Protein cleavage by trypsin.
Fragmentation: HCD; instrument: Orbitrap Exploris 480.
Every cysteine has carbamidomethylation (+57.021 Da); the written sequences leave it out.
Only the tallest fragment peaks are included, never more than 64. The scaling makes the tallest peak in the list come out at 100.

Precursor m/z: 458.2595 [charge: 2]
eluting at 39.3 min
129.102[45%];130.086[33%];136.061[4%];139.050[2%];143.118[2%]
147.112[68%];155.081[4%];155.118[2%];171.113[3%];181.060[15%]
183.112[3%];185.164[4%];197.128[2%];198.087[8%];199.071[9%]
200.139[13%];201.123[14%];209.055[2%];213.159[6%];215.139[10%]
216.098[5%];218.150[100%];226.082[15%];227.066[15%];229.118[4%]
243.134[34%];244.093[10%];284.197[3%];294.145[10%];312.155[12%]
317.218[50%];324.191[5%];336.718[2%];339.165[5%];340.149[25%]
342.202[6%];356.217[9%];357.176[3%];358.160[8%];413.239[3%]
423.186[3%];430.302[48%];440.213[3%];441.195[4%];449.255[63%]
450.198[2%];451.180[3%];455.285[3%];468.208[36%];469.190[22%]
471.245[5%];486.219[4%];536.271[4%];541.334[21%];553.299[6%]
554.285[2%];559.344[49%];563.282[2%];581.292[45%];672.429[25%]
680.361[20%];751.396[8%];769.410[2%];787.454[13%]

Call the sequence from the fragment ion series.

The neutral mass calculated from the precursor m/z 458.2595 and charge 2+ is 914.504 Da.

Stepping through the y ions from the C-terminus, beginning from water plus a proton (19.018):
y1 147.112: +128.094 = K
y2 218.150: +71.038 = A
y3 317.218: +99.068 = V
y4 430.302: +113.084 = L/I
y5 559.344: +129.042 = E
y6 672.429: +113.085 = L/I
y7 787.454: +115.025 = D
Gap from the last y ion to MH+: 128.06 = Q

The b series is read from the N-terminus and starts from a proton (1.007):
b2 244.093: +243.086 = maybe D + Q, or E + N, or G + W; order not shown
b3 357.176: +113.083 = L/I
b4 486.219: +129.043 = E
b(n) 769.410: +283.191 = an open gap
MH+ minus water minus the last b ion: 128.09 = K

The match is the peptide QDLEIVAK. Its calculated mass is 914.507 Da. Telling L from I takes more than these masses.

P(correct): 99%
Assignments:
  218.150 y(2)
  147.112 y(1)
  449.255 precursor-H2O 2+
  317.218 y(3)
  559.344 y(5)
  430.302 y(4)
  129.102 y(1)-H2O
  581.292 b(5)-H2O
  468.208 b(4)-H2O
  243.134 internal LE
  130.086 y(1)-NH3
  672.429 y(6)
  340.149 b(3)-NH3
  469.190 b(4)-NH3
  541.334 y(5)-H2O
  680.361 b(6)-H2O
  227.066 b(2)-NH3
  226.082 b(2)-H2O
  201.123 y(2)-NH3
  200.139 y(2)-H2O
  787.454 y(7)
  244.093 b(2)
  215.139 internal LE-CO
  356.217 internal LEI
  751.396 b(7)-H2O
  358.160 internal DLE
  342.202 internal EIV
  213.159 internal IV
  216.098 a(2)
  324.191 internal EIV-H2O
  339.165 b(3)-H2O
  471.245 internal DLEI
  229.118 internal DL
  185.164 internal IV-CO
  486.219 b(4)
  413.239 internal EIVA
  284.197 internal IVA
  357.176 b(3)
  171.113 internal VA
  455.285 internal LEIV
  143.118 internal VA-CO
  336.718 y(6) 2+
  769.410 b(7)